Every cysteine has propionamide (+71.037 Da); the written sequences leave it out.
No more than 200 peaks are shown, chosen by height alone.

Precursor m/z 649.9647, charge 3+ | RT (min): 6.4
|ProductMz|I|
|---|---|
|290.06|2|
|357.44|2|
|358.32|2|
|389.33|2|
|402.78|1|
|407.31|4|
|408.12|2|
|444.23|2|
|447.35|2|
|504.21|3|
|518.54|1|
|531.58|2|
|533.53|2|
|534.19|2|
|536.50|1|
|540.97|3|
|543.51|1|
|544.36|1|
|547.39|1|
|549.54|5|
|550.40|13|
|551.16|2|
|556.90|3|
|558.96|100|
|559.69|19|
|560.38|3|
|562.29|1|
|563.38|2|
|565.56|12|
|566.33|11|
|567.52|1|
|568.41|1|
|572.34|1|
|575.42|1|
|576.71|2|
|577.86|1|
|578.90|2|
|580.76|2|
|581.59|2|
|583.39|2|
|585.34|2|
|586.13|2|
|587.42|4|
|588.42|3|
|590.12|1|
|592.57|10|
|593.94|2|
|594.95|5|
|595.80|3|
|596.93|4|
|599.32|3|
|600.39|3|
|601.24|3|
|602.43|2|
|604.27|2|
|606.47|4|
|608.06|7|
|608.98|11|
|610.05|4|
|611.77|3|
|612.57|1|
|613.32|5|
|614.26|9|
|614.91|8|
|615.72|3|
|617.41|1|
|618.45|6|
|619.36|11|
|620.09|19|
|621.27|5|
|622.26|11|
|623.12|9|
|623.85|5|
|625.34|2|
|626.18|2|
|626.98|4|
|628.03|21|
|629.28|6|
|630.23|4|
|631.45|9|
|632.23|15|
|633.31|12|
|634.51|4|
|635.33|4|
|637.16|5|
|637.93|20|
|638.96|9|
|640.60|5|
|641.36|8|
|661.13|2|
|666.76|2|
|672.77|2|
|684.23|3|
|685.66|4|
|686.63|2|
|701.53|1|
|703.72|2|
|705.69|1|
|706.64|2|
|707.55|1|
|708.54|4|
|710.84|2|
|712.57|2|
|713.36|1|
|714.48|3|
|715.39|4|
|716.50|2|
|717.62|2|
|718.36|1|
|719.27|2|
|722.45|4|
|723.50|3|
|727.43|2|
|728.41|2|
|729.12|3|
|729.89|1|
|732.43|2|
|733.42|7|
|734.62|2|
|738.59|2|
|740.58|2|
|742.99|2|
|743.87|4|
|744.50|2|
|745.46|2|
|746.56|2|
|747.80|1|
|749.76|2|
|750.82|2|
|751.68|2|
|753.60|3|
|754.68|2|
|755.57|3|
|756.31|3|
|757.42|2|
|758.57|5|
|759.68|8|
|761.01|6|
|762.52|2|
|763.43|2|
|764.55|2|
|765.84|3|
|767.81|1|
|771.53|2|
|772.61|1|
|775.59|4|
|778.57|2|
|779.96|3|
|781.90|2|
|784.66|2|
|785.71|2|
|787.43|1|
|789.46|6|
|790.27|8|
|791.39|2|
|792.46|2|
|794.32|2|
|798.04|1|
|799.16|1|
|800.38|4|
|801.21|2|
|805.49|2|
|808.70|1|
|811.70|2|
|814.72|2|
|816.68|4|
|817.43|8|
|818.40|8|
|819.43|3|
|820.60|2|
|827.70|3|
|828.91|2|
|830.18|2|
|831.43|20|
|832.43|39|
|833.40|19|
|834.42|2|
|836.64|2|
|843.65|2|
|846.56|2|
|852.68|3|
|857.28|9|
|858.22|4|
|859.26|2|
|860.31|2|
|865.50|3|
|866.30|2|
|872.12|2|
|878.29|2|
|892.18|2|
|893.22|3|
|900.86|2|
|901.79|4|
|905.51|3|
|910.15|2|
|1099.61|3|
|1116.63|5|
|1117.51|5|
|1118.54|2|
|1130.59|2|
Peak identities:
389.33 → y3
558.96 → y10++
565.56 → b10++
614.26 → b5-NH3
631.45 → b5
732.43 → b6
831.43 → b7
905.51 → y8
Ranked matches:
- KDNCVTVPNSGQEDVDR selected as M+1 [about even]
- KDN[Deamidated]CVTVPNSGQEDVDR [about even]
- KDNCVTVPN[Deamidated]SGQEDVDR [less likely]
Protein's organism: Homo sapiens | Neutral mass: 1946.872 Da (M+1 peak)

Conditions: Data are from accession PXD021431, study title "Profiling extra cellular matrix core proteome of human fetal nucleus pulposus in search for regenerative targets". The sample originates from Homo sapiens. The study compares the core extracellular matrix proteome of human fetal and healthy adult intervertebral disc nucleus pulposus to find proteins with regenerative potential, with degenerated discs as an additional comparison group. Proteins were extracted from disc tissue, pre-fractionated by SDS-PAGE and analysed label-free by LC-MS/MS. Sample details: material: nucleus pulposus tissue; extract: total protein (RIPA and 2% SDS), SDS-PAGE pre-fractionated. The sample was digested using trypsin. Instrument: LTQ Orbitrap Velos (fragmentation by CID). Fragment m/z values are accurate only to about 0.5.